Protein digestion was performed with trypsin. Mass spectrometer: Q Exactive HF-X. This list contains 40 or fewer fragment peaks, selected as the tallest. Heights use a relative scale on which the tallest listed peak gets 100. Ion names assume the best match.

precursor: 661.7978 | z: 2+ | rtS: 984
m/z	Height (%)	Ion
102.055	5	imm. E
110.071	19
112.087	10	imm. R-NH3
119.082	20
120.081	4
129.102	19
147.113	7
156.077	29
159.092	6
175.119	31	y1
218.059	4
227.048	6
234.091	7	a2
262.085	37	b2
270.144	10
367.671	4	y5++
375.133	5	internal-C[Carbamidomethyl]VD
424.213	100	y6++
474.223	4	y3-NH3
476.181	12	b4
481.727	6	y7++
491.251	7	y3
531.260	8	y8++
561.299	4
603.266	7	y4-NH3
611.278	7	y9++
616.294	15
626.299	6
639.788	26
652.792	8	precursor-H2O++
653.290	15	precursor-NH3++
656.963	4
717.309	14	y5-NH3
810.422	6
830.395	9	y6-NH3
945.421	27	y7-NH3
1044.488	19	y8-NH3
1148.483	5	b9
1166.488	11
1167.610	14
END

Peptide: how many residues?
It has 10 residues.

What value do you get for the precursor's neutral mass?
The expression (m/z − 1.00728) × 2 evaluates to 1321.581 Da.

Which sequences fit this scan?
- TC[Carbamidomethyl]VDINEC[Carbamidomethyl]RR, 0.99

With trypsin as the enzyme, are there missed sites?
Yes; the enzyme missed 1, after R9.